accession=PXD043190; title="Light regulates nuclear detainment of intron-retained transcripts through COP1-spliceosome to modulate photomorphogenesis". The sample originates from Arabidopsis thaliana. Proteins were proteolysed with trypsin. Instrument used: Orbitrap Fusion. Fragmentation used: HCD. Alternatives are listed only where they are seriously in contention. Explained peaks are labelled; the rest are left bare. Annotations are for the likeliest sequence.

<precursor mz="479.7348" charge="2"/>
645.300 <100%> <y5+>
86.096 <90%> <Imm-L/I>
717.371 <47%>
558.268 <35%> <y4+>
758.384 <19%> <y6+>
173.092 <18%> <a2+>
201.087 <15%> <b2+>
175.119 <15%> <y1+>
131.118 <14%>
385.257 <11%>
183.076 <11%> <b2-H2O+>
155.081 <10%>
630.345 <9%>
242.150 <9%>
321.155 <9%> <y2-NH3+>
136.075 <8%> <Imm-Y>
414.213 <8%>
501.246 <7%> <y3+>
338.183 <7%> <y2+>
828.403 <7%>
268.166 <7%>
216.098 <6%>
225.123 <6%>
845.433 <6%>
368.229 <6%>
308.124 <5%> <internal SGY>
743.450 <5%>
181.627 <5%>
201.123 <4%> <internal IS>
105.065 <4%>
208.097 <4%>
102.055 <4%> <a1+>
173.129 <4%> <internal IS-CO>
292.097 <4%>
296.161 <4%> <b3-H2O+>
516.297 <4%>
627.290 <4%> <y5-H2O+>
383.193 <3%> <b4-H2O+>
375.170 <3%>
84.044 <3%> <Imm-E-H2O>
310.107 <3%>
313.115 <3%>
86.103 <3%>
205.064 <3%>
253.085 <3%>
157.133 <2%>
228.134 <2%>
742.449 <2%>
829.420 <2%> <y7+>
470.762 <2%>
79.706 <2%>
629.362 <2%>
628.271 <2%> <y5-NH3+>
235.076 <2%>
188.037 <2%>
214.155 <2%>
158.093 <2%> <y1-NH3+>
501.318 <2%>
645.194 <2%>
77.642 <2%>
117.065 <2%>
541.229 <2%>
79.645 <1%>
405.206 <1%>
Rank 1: EAISGYYR (99%)
Modified residues: none; Elemental formula: C43H63N11O14; Monoisotopic mass: 957.4556 Da; Error: -0.6 ppm; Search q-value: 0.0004; Precursor neutral mass: 957.455 Da; Stretches of unproven order: none
Likely interfering peptide: LQSNMPLR, charge 2, m/z 479.76; its peaks: b2+ 242.150, y3+ 385.257, y4+ 516.297, y6+ 717.371, y7+ 845.433